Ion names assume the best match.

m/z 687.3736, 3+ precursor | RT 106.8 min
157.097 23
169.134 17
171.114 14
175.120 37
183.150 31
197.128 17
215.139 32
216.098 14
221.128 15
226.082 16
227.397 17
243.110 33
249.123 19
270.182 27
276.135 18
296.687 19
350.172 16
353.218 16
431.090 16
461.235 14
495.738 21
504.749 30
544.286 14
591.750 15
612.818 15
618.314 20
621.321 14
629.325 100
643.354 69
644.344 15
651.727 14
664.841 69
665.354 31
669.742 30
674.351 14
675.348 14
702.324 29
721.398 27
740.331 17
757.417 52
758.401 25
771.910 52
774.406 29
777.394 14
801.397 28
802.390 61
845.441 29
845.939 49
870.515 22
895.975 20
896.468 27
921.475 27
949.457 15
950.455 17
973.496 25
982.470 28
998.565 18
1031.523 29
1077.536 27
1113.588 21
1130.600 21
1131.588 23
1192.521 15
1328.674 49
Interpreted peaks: 157.097 (b2) | 175.120 (y1) | 270.182 (b3) | 350.172 (int. TFT) | 353.218 (b4-18) | 612.818 (y10-17^2) | 621.321 (y10^2) | 629.325 (y5) | 664.841 (y11^2) | 721.398 (y12^2) | 757.417 (y6) | 771.910 (y13^2) | 845.441 (y14^2) | 845.939 (y14^2 13C) | 870.515 (y7) | 895.975 (y15^2) | 998.565 (y8) | 1113.588 (y9) | 1328.674 (y11)
Plausible peptides:
1. GVLTFTISQDQIKPELDR, 0.99
Mods: none
Calculated monoisotopic mass: 2059.0950 Da
Bonds covered: 13 of 17
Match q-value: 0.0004
Observed mass: 2059.099 Da
Order not fixed by the main ion series: G1-V2, P14-D17

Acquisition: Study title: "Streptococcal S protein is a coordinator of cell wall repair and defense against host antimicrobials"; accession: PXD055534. The biological material was derived from Streptococcus pneumoniae D39. The sample: strain: D39; material: cell lysate; medium: C+Y medium; time: exponential phase (OD600 0.2); extract: GFP-Trap pull-down. Enzymatic digestion was performed using trypsin. Acquisition was done on Orbitrap Exploris 480.